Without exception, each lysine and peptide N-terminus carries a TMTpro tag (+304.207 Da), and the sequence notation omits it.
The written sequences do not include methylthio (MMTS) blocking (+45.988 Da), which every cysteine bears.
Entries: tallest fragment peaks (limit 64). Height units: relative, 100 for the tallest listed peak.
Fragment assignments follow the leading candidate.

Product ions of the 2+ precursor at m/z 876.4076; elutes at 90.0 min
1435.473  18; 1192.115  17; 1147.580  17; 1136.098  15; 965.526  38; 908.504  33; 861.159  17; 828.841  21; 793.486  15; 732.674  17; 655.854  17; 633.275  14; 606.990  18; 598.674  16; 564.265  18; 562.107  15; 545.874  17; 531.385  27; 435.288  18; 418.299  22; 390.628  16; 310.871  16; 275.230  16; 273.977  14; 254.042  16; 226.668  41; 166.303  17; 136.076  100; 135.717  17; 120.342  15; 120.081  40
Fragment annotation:
418.299,b1 +L
531.385,b2 +L
793.486,b4 +FD
908.504,b5 +D
965.526,b6 +G
120.081,imm(F)
136.076,imm(Y)
Likeliest peptide: LLFDDGYECDVL
Estimated probability: 75%
Runners-up: none of these (25%)
Observed mass: 1750.801 Da

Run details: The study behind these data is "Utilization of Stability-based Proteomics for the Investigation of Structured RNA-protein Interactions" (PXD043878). Species sampled: Homo sapiens. Sample conditions: strain: LNCaP; material: nuclear lysate. Enzymatic digestion was performed using trypsin. Tandem mass spectra were obtained on Orbitrap Exploris 480 by means of HCD fragmentation.